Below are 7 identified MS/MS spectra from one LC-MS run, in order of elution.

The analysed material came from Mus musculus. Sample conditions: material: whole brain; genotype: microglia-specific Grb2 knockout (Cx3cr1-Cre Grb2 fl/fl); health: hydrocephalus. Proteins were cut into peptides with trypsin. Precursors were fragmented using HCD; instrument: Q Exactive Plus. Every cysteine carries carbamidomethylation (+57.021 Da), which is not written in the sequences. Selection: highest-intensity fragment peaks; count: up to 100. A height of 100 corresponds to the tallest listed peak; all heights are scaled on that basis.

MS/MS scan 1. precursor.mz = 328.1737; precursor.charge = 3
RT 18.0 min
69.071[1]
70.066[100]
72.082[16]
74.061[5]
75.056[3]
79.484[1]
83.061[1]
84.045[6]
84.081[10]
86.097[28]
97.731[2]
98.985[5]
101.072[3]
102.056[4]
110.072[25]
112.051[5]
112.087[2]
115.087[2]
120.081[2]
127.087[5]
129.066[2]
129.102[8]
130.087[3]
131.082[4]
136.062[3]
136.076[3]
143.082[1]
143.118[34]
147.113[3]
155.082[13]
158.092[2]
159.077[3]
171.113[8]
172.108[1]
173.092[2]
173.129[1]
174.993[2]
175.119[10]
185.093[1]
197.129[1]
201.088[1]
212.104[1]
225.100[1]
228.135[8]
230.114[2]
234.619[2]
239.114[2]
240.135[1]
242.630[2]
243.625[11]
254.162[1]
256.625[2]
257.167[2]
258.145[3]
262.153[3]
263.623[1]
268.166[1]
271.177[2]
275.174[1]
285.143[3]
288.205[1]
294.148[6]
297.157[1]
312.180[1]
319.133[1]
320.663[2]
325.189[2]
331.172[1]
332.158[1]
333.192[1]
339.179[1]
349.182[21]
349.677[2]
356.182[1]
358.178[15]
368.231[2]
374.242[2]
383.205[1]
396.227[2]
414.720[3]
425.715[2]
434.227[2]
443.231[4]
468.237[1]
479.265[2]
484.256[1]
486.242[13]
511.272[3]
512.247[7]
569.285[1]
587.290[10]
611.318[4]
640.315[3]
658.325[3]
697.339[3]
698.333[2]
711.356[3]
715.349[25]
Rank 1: PGIGATHSSR, high, 90% or LSAAEAQHR, very low, 5%
The fragments do not clearly separate these candidates.
PTMs: none
Theoretical neutral mass: 981.4992 Da
Cleavages seen: 9 of 9
Precursor neutral mass: 981.499 Da
Residues whose order the peaks leave open: none
Assigned peaks (top candidate): 70.066 is P immonium, 74.061 is T immonium, 86.097 is L/I immonium, 101.072 is GA-CO internal, 110.072 is H immonium, 112.087 is R-NH3 immonium, 127.087 is a_2, 129.066 is GA internal, 143.118 is GI-CO internal, 155.082 is b_2, 158.092 is y_1-NH3, 171.113 is GI internal, 173.092 is AT internal, 175.119 is y_1, 212.104 is GAT-H2O internal, 225.100 is HS internal, 228.135 is GIG internal, 230.114 is GAT internal, 234.619 is y_4-H2O(2+), 239.114 is TH internal, 243.625 is y_4(2+), 262.153 is y_2, 268.166 is b_3, 285.143 is y_5-H2O(2+), 294.148 is y_5(2+), 320.663 is y_6-H2O(2+), 325.189 is b_4, 331.172 is y_3-H2O, 332.158 is y_3-NH3, 349.182 is y_3, 358.178 is y_7(2+), 368.231 is a_5, 396.227 is b_5, 414.720 is y_8(2+), 434.227 is y_9-H2O(2+), 443.231 is y_9(2+), 479.265 is b_6-H2O, 486.242 is y_4, 569.285 is y_5-H2O, 587.290 is y_5, 640.315 is y_6-H2O, 658.325 is y_6, 697.339 is y_7-H2O, 715.349 is y_7

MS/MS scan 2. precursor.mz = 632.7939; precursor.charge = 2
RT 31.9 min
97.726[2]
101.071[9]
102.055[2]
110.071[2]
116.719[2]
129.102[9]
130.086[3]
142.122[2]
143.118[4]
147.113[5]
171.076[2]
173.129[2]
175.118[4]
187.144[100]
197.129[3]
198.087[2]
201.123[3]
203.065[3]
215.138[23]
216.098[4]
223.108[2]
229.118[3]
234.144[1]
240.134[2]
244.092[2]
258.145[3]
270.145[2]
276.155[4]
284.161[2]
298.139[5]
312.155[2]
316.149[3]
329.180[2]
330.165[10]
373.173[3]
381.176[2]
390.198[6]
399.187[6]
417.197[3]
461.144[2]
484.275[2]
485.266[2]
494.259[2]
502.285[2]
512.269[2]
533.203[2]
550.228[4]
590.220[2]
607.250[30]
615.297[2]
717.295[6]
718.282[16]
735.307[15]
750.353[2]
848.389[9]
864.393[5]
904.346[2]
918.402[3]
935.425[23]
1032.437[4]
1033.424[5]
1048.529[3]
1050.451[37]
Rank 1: TLDSLQGCNEK, very high, 99%
PTMs: only the fixed ones
Theoretical neutral mass: 1263.5765 Da
Cleavages seen: 9 of 10
Precursor neutral mass: 1263.573 Da
Residues whose order the peaks leave open: T1-L2
Assigned peaks: 101.071 is Q immonium, 102.055 is E immonium, 129.102 is y_1-H2O, 130.086 is y_1-NH3, 147.113 is y_1, 173.129 is SL-CO internal, 187.144 is a_2, 197.129 is b_2-H2O, 201.123 is SL internal, 203.065 is DS internal, 215.138 is b_2, 216.098 is NE-CO internal, 229.118 is LD internal, 244.092 is NE internal, 258.145 is y_2-H2O, 276.155 is y_2, 298.139 is LDS-H2O internal, 312.155 is b_3-H2O, 316.149 is LDS internal, 329.180 is SLQ internal, 330.165 is b_3, 373.173 is y_3-NH3, 390.198 is y_3, 399.187 is b_4-H2O, 417.197 is b_4, 461.144 is GCNE internal, 512.269 is b_5-H2O, 533.203 is y_4-NH3, 550.228 is y_4, 590.220 is y_5-NH3, 607.250 is y_5, 717.295 is y_6-H2O, 718.282 is y_6-NH3, 735.307 is y_6, 848.389 is y_7, 918.402 is y_8-NH3, 935.425 is y_8, 1032.437 is y_9-H2O, 1033.424 is y_9-NH3, 1050.451 is y_9

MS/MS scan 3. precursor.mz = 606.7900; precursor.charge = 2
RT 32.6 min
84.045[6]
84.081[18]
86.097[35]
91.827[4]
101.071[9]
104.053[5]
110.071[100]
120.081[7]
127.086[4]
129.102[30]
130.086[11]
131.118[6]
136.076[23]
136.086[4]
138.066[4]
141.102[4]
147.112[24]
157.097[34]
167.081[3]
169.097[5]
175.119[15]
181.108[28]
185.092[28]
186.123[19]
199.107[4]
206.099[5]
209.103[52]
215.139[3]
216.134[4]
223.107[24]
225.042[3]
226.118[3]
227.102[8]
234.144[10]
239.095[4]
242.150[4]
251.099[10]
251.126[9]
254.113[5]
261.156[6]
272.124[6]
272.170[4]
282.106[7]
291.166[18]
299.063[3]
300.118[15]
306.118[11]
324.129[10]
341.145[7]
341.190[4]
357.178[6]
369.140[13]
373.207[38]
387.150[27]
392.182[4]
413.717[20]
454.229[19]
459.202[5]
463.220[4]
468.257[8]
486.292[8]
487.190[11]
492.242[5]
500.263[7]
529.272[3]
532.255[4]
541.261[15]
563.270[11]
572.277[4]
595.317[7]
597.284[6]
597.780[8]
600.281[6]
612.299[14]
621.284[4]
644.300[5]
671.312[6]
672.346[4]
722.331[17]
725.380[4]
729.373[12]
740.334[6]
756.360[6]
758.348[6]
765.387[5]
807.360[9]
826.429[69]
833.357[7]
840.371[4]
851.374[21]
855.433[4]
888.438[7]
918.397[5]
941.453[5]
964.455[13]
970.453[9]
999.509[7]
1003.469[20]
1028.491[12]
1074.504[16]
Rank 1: SPSDPGGELPEK, very high, 99%
PTMs: none
Theoretical neutral mass: 1211.5670 Da
Cleavages seen: 8 of 11
Precursor neutral mass: 1211.565 Da
Residues whose order the peaks leave open: G6-E8, P10-E11
Assigned peaks: 84.045 is E-H2O immonium, 84.081 is K-NH3 immonium, 86.097 is L/I immonium, 129.102 is y_1-H2O, 130.086 is y_1-NH3, 147.112 is y_1, 157.097 is a_2, 167.081 is b_2-H2O, 185.092 is b_2, 254.113 is b_3-H2O, 272.124 is b_3, 282.106 is PSD-H2O internal, 300.118 is PSD internal, 341.145 is PGGE internal, 357.178 is GGEL internal, 369.140 is b_4-H2O, 373.207 is y_3, 387.150 is b_4, 413.717 is y_8(2+), 486.292 is y_4, 563.270 is y_11(2+), 597.780 is prec-H2O(2+), 729.373 is y_7, 826.429 is y_8, 840.371 is b_9, 941.453 is y_9, 1028.491 is y_10
Probably mixed in: HADYIASYGSK [z=2] - 209.103 is b_2, 234.144 is y_2, 291.166 is y_3, 324.129 is b_3, 454.229 is y_4, 487.190 is b_4, 541.261 is y_5, 612.299 is y_6, 671.312 is b_6, 725.380 is y_7, 758.348 is b_7, 888.438 is y_8, 1003.469 is y_9, 1074.504 is y_10

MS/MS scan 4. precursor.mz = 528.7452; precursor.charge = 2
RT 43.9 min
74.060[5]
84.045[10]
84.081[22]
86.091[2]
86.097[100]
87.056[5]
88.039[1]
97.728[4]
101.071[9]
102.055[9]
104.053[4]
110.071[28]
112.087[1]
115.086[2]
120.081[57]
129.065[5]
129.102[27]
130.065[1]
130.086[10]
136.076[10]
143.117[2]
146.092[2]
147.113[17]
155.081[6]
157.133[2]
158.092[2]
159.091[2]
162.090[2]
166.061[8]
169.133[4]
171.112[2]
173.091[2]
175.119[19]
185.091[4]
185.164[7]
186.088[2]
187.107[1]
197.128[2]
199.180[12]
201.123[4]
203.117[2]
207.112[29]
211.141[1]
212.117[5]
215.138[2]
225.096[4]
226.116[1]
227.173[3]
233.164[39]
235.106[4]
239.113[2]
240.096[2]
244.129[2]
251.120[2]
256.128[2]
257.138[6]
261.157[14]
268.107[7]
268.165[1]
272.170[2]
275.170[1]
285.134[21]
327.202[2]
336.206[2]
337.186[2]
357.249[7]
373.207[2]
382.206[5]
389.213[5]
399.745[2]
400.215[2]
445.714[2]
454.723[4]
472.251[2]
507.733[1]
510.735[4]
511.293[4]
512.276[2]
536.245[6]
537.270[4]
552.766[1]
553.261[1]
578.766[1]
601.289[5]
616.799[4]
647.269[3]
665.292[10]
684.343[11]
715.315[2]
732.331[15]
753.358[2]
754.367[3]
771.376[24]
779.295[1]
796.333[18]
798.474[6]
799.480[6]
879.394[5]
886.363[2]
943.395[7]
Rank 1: LFMEM[+15.9949]NQK, very high, 99%
PTMs: oxidation on M5
Theoretical neutral mass: 1055.4780 Da
Cleavages seen: 7 of 7
Precursor neutral mass: 1055.476 Da
Residues whose order the peaks leave open: none
Assigned peaks: 84.045 is E-H2O immonium, 84.081 is K-NH3 immonium, 86.097 is L/I immonium, 87.056 is N immonium, 101.071 is Q immonium, 102.055 is E immonium, 104.053 is M immonium, 120.081 is F immonium, 129.102 is y_1-H2O, 130.086 is y_1-NH3, 147.113 is y_1, 233.164 is a_2, 261.157 is b_2, 275.170 is y_2, 389.213 is y_3, 472.251 is y_4-CH4SO, 536.245 is y_4, 601.289 is y_5-CH4SO, 647.269 is y_5-H2O, 665.292 is y_5, 732.331 is y_6-CH4SO, 779.295 is y_6-NH3, 796.333 is y_6, 879.394 is y_7-CH4SO, 943.395 is y_7

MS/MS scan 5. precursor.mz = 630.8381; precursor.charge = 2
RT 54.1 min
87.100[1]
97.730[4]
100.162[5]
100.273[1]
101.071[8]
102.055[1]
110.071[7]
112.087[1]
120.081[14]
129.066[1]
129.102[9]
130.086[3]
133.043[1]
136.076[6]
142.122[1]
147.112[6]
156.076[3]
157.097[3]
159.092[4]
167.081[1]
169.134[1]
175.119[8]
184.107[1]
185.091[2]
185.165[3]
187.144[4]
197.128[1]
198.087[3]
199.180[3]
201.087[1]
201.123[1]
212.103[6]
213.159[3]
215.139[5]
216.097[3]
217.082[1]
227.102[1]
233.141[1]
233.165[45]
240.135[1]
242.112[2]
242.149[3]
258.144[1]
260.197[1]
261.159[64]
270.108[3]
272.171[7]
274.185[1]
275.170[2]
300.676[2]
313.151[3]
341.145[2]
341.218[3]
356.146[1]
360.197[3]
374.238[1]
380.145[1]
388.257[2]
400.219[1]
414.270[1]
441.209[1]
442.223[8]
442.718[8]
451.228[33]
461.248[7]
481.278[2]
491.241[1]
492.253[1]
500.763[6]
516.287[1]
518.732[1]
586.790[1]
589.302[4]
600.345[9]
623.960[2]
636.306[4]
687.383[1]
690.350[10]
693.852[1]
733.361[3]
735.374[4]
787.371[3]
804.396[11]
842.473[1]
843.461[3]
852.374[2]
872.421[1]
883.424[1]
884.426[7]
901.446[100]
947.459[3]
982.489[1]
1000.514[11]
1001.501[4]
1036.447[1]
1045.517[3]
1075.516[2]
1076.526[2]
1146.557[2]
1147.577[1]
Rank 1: LFVPNTQTGQR, very high, 99%
PTMs: none
Theoretical neutral mass: 1259.6622 Da
Cleavages seen: 9 of 10
Precursor neutral mass: 1259.662 Da
Residues whose order the peaks leave open: G9-Q10
Assigned peaks: 101.071 is Q immonium, 112.087 is R-NH3 immonium, 120.081 is F immonium, 169.134 is VP-CO internal, 175.119 is y_1, 184.107 is PN-CO internal, 197.128 is VP internal, 198.087 is NT-H2O internal, 212.103 is PN internal, 216.097 is NT internal, 233.165 is a_2, 261.159 is b_2, 313.151 is PNT internal, 360.197 is y_3, 441.209 is PNTQ internal, 442.223 is y_8-H2O(2+), 442.718 is y_8-NH3(2+), 451.228 is y_8(2+), 461.248 is y_4, 492.253 is y_9-NH3(2+), 500.763 is y_9(2+), 589.302 is y_5, 690.350 is y_6, 787.371 is y_7-NH3, 804.396 is y_7, 883.424 is y_8-H2O, 884.426 is y_8-NH3, 901.446 is y_8, 1000.514 is y_9, 1147.577 is y_10

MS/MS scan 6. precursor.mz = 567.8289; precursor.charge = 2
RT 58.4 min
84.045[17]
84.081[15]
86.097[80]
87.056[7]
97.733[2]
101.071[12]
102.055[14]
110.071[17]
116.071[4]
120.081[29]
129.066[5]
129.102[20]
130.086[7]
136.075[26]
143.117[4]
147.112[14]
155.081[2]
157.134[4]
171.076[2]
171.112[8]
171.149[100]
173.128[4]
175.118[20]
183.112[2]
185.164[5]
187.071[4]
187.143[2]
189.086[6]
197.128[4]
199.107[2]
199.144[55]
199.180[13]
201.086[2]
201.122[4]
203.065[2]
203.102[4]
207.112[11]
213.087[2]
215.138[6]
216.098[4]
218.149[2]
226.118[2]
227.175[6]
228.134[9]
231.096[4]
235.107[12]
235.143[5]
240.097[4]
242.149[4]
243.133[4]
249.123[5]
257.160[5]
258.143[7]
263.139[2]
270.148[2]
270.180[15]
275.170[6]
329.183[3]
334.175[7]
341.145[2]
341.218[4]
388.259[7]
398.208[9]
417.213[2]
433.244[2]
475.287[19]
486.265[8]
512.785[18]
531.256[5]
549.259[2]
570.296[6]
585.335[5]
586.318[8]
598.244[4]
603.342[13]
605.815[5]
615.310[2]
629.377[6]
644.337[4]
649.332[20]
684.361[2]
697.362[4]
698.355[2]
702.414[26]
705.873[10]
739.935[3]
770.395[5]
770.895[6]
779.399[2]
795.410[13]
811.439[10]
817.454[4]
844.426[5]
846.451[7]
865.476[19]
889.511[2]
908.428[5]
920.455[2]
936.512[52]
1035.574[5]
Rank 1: VVAYVQSLQK, very high, 99%
PTMs: none
Theoretical neutral mass: 1133.6445 Da
Cleavages seen: 9 of 9
Precursor neutral mass: 1133.643 Da
Residues whose order the peaks leave open: none
Assigned peaks: 84.045 is Q-NH3 immonium, 84.081 is K-NH3 immonium, 86.097 is L/I immonium, 101.071 is Q immonium, 129.102 is y_1-H2O, 130.086 is y_1-NH3, 136.075 is Y immonium, 143.117 is VA-CO internal, 147.112 is y_1, 171.112 is VA internal, 171.149 is a_2, 173.128 is SL-CO internal, 183.112 is SL-H2O internal, 199.144 is b_2, 201.122 is SL internal, 207.112 is AY-CO internal, 216.098 is QS internal, 228.134 is VQ internal, 235.107 is AY internal, 235.143 is YV-CO internal, 242.149 is LQ internal, 257.160 is y_2-H2O, 258.143 is y_2-NH3, 263.139 is YV internal, 270.180 is b_3, 275.170 is y_2, 329.183 is QSL internal, 334.175 is VAY internal, 388.259 is y_3, 433.244 is b_4, 475.287 is y_4, 585.335 is y_5-H2O, 586.318 is y_5-NH3, 603.342 is y_5, 702.414 is y_6, 865.476 is y_7, 936.512 is y_8, 1035.574 is y_9

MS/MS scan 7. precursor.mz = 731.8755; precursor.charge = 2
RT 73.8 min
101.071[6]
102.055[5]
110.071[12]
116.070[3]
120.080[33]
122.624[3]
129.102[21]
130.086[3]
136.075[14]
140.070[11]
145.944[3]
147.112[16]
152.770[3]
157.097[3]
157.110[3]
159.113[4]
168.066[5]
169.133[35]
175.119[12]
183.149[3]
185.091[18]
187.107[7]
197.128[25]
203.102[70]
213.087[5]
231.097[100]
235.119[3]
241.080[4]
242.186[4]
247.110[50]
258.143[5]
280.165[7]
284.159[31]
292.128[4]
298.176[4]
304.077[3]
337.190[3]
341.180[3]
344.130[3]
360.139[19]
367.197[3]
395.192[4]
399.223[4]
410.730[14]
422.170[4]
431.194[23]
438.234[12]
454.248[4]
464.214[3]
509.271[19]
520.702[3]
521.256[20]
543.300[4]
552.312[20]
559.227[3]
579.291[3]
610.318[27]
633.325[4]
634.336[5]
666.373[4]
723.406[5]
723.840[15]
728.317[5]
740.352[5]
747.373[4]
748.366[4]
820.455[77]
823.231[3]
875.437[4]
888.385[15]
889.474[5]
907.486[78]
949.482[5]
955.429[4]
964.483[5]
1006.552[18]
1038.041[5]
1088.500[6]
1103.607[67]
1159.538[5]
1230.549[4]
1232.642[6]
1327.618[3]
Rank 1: TEEPVSPLTAYQK, very high, 99%
PTMs: none
Theoretical neutral mass: 1461.7351 Da
Cleavages seen: 10 of 12
Precursor neutral mass: 1461.736 Da
Residues whose order the peaks leave open: T1-E2, Y11-Q12
Assigned peaks: 101.071 is Q immonium, 102.055 is E immonium, 129.102 is y_1-H2O, 130.086 is y_1-NH3, 136.075 is Y immonium, 147.112 is y_1, 157.097 is SP-CO internal, 159.113 is VS-CO internal, 169.133 is PV-CO internal, 185.091 is SP internal, 187.107 is VS internal, 197.128 is PV internal, 203.102 is a_2, 213.087 is b_2-H2O, 231.097 is b_2, 258.143 is y_2-NH3, 280.165 is SPL-H2O internal, 284.159 is PVS internal, 292.128 is YQ internal, 298.176 is SPL internal, 360.139 is b_3, 399.223 is SPLT internal, 410.730 is y_7(2+), 438.234 is y_3, 454.248 is y_8(2+), 464.214 is TAYQ internal, 509.271 is y_4, 543.300 is y_10-H2O(2+), 552.312 is y_10(2+), 610.318 is y_5, 723.406 is y_6, 820.455 is y_7, 889.474 is y_8-H2O, 907.486 is y_8, 1006.552 is y_9, 1103.607 is y_10, 1232.642 is y_11